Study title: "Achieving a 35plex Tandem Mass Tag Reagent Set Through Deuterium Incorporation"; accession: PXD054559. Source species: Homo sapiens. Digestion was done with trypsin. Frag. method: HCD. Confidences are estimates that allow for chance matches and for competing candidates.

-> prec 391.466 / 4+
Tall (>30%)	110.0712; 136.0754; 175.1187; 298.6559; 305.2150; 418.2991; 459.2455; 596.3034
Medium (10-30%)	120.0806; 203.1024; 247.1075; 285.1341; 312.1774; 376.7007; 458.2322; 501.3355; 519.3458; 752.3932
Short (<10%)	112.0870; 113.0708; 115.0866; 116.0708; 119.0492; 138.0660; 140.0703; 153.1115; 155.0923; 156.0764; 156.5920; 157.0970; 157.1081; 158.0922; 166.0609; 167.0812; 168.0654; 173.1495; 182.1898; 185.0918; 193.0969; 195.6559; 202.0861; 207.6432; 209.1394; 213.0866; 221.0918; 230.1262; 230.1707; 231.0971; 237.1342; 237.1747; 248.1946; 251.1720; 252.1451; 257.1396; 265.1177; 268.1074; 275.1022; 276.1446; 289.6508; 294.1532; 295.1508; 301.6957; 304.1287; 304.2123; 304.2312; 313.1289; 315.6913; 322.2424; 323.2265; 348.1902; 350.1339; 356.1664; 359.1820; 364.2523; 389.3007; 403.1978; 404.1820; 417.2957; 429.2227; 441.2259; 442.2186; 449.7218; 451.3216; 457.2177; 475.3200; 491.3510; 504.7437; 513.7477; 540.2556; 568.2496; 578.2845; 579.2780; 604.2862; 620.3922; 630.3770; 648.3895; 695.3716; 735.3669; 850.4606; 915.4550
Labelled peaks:
y1 +R	175.1187
y2 +H	312.1774
y2++	156.5920
y3 +F	459.2455
y3++	230.1262
y4 +H	596.3034
y4++	298.6559
y5 +V	695.3716
y5++	348.1902
y6 +G	752.3932
y6++	376.7007
y7 +Y	915.4550
y7++	458.2322
b1 +[TMTpro]-L	418.2991
b2 +T	519.3458
b3 +E	648.3895
y1-H2O	157.1081
y1-NH3	158.0922
y2-NH3	295.1508
y3-NH3	442.2186
y4-NH3	579.2780
y6-NH3	735.3669
y7-NH3++	449.7218
y8-H2O++	513.7477
b2-H2O	501.3355
b3-H2O	630.3770
b5-H2O	850.4606
a2	491.3510
a3	620.3922
internal-GV	157.0970
internal-YG-CO	193.0969
internal-TE-CO	203.1024
internal-VH-CO	209.1394
internal-TE-H2O	213.0866
internal-YG	221.0918
internal-TE	231.0971
internal-VH	237.1342
internal-HF-CO	257.1396
internal-HF	285.1341
internal-GVH	294.1532
internal-EYG	350.1339
internal-GVHF	441.2259
internal-YGVH	457.2177
imm H	110.0712
imm R-NH3	112.0870
imm F	120.0806
imm Y	136.0754
tag ion	305.2150
Rank 1: [TMTpro]-LTEYGVHFHR (secure, 99%)
Mods: a TMTpro tag on the N-terminus
Explained intensity: 82%
Protein match: Tyrosine-protein phosphatase non-receptor type 13 (PTPN13, Q12923)
Location: 773-782
Organism: Homo sapiens
Precursor neutral mass: 1561.835 Da
Order not fixed by the main ion series: none